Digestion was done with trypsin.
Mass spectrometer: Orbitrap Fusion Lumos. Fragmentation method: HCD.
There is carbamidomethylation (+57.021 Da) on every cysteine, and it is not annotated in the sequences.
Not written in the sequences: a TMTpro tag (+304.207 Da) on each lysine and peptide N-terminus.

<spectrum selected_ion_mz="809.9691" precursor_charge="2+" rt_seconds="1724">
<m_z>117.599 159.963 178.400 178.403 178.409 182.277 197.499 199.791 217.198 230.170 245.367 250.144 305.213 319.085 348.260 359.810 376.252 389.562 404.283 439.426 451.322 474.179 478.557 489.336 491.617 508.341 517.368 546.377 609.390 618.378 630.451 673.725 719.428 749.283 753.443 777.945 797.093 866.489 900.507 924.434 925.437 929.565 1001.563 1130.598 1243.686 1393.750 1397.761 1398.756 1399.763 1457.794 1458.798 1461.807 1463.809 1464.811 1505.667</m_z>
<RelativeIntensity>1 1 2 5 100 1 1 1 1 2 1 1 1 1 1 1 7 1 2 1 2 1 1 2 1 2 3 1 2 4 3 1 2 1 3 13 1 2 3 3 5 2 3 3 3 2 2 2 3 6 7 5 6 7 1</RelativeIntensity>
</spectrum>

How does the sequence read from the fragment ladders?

A neutral mass of 1617.924 Da follows from the precursor at m/z 809.9691 with charge 2+.

y series (read from the C-terminus; start 19.018, water plus a proton):
y1 451.322: +432.304 = K(+304.21)
y2 508.341: +57.019 = G
y3 609.390: +101.049 = T
y5 753.443: +144.053 = a gap, perhaps G + S
y6 900.507: +147.064 = F
y7 1001.563: +101.056 = T
y8 1130.598: +129.035 = E
y9 1243.686: +113.088 = L/I
Last y -> MH+ (whole peptide): 375.24 = A with the terminal +304.21

b ions, from the N-terminus, starting at a proton (1.007):
b1 376.252: +375.245 = A with the terminal +304.21
b2 489.336: +113.084 = L/I
b3 618.378: +129.042 = E
b4 719.428: +101.050 = T
b5 866.489: +147.061 = F

Sequence with mass gaps: ALETF<gap 144.053>TGK. Read L as L or I.

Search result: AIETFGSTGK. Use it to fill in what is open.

GS weighs 144.053, for the gap of 144.053.
Whole peptide: calculated 1617.922 Da, measured 1617.924.

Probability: 0.99
Fragment matches:
whole tag 305.21
a1+ 348.26
b1+ 376.25
y1+ 451.32
b2+ 489.34
y2+ 508.34
y3+ 609.39
b3+ 618.38
b4+ 719.43
y5+ 753.44
b5+ 866.49
y6+ 900.51
y7+ 1001.56
y8+ 1130.60
y9+ 1243.69